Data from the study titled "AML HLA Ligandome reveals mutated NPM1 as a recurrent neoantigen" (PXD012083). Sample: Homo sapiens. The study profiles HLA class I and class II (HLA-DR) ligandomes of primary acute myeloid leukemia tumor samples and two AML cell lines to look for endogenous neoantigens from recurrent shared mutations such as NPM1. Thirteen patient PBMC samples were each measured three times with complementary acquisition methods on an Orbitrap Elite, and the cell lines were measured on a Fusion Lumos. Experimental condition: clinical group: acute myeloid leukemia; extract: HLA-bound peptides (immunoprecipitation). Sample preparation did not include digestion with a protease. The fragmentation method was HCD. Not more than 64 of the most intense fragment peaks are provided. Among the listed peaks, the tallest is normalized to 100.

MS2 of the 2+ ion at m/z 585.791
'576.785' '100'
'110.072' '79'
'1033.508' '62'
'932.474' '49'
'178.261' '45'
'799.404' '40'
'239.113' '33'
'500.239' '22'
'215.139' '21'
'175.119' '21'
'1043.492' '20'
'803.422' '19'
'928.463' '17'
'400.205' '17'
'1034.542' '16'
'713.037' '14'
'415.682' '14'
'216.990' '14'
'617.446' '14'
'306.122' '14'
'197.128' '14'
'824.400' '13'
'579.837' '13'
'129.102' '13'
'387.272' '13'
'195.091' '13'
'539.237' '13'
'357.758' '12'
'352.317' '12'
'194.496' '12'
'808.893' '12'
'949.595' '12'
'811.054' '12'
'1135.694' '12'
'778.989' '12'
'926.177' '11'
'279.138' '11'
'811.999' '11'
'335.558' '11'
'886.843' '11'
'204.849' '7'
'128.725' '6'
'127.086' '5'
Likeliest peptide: HTETGEEVLR, probability 99%
Modifications: none; Elemental formula: C48H79N15O19; Calculated monoisotopic mass: 1169.5677 Da; Intensity explained: 42%; Bonds covered: 5 of 9; Source protein: Vam6/Vps39-like protein (VPS39, Q96JC1); Location: 126-135; Organism: Homo sapiens; Residues the ladder does not order: T4-E7, V8-L9
Peak annotations:
'576.785' '100' <precursor-H2O²⁺>
'110.072' '79' <imm. H>
'1033.508' '62' <y9>
'932.474' '49' <y8>
'178.261' '45' <?>
'799.404' '40' <?>
'239.113' '33' <b2>
'500.239' '22' <?>
'215.139' '21' <?>
'175.119' '21' <y1>
'1043.492' '20' <?>
'803.422' '19' <y7>
'928.463' '17' <?>
'400.205' '17' <?>
'1034.542' '16' <?>
'713.037' '14' <?>
'415.682' '14' <?>
'216.990' '14' <?>
'617.446' '14' <?>
'306.122' '14' <?>
'197.128' '14' <?>
'824.400' '13' <?>
'579.837' '13' <?>
'129.102' '13' <?>
'387.272' '13' <y3>
'195.091' '13' <?>
'539.237' '13' <?>
'357.758' '12' <?>
'352.317' '12' <?>
'194.496' '12' <?>
'808.893' '12' <?>
'949.595' '12' <?>
'811.054' '12' <?>
'1135.694' '12' <?>
'778.989' '12' <?>
'926.177' '11' <?>
'279.138' '11' <?>
'811.999' '11' <?>
'335.558' '11' <?>
'886.843' '11' <?>
'204.849' '7' <?>
'128.725' '6' <?>
'127.086' '5' <?>